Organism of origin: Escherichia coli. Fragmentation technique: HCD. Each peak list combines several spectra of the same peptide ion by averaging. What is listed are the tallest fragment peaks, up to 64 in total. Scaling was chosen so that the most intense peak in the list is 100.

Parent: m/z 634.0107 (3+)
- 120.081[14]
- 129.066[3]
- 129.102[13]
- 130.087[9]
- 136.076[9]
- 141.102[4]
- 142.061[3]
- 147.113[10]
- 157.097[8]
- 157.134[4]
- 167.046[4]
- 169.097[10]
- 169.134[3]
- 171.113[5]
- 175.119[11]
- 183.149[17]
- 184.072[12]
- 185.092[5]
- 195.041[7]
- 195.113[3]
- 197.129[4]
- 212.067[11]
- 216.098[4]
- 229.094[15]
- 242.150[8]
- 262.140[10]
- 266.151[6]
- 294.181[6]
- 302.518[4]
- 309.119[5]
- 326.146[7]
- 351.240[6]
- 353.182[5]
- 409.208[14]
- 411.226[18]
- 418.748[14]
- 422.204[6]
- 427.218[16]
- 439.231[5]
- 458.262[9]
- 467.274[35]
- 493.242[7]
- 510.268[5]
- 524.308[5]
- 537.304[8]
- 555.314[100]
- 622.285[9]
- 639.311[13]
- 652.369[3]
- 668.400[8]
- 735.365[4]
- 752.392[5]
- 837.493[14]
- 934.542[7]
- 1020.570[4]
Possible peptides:
1. NNPIAELQSPPAIPPVDK (confidence 0.99)
Modified residues: none | Calculated monoisotopic mass: 1899.0102 Da | Order not shown by the fragments: P11-A12, P15-V16
Interpreted peaks: y5 at 555.314, y9(2+) at 467.274, PIAE internal at 411.226, b2 at 229.094, PPVD internal at 409.208, y8(2+) at 418.748, y1-H2O at 129.102, b6 at 639.311, b2-NH3 at 212.067, PA internal at 169.097, y1 at 147.113, y2 at 262.140, y4 at 458.262, b6-NH3 at 622.285, y1-NH3 at 130.087, y5-H2O at 537.304, LQ internal at 242.150, y6 at 668.400, SP-CO internal at 157.097, b5-NH3 at 493.242, b3 at 326.146, b4-NH3 at 422.204, PPV internal at 294.181, PPA internal at 266.151, PIAEL internal at 524.308, b4 at 439.231, SPPA internal at 353.182, b5 at 510.268, SP internal at 185.092, b3-NH3 at 309.119, b7 at 752.392, QS internal at 216.098, PA-CO internal at 141.102, PV internal at 197.129, y10 at 1020.570, b7-NH3 at 735.365, PIAELQ internal at 652.369, PP internal at 195.113, PV-CO internal at 169.134